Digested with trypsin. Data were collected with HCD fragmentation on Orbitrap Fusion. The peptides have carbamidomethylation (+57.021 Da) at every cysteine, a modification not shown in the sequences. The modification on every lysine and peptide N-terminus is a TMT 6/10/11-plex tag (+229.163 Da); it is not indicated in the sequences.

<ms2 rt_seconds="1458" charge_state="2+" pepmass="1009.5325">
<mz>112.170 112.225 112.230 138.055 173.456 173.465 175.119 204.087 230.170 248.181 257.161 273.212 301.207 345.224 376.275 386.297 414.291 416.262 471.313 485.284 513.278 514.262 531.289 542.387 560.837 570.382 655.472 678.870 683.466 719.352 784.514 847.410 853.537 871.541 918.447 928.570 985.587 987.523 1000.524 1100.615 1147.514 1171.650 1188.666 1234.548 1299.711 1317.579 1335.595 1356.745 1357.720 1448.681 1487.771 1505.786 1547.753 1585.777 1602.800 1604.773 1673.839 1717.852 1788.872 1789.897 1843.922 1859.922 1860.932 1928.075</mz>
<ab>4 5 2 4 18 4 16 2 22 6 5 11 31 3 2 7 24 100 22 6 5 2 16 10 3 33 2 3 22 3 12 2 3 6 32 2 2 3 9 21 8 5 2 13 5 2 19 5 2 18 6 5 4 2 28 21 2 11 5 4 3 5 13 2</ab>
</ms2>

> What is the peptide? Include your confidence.
AIGVLTSGGDAQGMN(deam)AAVR, 99%

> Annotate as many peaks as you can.
175.119 y1 | 230.170 tag ion | 257.161 y2-NH3 | 273.212 a1 | 301.207 b1 | 345.224 y3 | 386.297 a2 | 414.291 b2 | 416.262 y4 | 471.313 b3 | 514.262 y5-NH3 | 531.289 y5 | 542.387 a4 | 570.382 b4 | 655.472 a5 | 683.466 b5 | 719.352 y7 | 784.514 b6 | 847.410 y8 | 853.537 b7-H2O | 871.541 b7 | 918.447 y9 | 928.570 b8 | 985.587 b9 | 1000.524 precursor-H2O++ | 1100.615 b10 | 1147.514 y12 | 1171.650 b11 | 1234.548 y13 | 1299.711 b12 | 1317.579 y14-H2O | 1335.595 y14 | 1448.681 y15 | 1487.771 b14 | 1547.753 y16 | 1585.777 b15-NH3 | 1602.800 b15 | 1604.773 y17 | 1673.839 b16 | 1717.852 y18

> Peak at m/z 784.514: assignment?
m/z 784.514: b6, the first 6 residues (AIGVLT), charge 1+.

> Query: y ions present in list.
y1, y3, y4, y5, y7, y8, y9, y12, y13, y14, y15, y16, y17 and y18.

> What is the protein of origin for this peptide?
ATP-dependent 6-phosphofructokinase, liver type (PFKL, P17858), residues 17 to 35; number of other genes with the same peptide: 1.